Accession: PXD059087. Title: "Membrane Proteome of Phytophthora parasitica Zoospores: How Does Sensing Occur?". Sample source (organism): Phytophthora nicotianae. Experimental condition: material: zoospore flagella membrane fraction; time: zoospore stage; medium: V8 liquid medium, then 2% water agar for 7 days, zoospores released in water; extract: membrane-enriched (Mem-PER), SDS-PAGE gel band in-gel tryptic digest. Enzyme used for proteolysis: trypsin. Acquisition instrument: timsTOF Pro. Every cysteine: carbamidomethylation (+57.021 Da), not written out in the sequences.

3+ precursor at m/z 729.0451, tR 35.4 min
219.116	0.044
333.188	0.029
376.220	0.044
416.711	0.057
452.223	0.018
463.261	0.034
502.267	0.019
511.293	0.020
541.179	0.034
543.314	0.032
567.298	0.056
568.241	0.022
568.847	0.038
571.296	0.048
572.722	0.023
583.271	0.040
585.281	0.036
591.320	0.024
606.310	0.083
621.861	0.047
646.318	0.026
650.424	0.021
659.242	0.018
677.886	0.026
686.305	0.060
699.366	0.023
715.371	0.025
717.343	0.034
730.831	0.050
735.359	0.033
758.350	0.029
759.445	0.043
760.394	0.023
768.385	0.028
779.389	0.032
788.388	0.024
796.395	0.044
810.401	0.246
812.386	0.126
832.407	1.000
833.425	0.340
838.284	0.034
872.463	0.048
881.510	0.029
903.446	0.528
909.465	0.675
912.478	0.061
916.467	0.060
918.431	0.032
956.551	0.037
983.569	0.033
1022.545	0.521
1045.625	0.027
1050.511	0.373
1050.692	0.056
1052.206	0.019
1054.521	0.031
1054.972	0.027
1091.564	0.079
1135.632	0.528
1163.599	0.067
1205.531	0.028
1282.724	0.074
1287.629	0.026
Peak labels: 376.22 y_4, 416.71 y_8^2+, 452.22 y_9^2+, 583.27 int. PINEE, 606.31 y_6, 717.34 y_7-H2O, 735.36 y_7, 810.40 b_7, 832.41 y_8, 903.45 y_9, 909.47 b_8, 1022.55 b_9, 1050.51 y_10, 1135.63 b_10, 1163.60 y_11, 1282.72 b_11
Suggested sequence: IPINEENVLLFAPETEGATK
Confidence in the match: 90%
Modifications: none
Monoisotopic mass: 2184.1314 Da
Precursor mass error: -8.2 ppm
Intensity explained: 68%
Bonds covered: 9 of 19
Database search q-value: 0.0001
Observed mass: 2184.113 Da
Order not shown by the fragments: I1-N7, T15-E16, G17-K20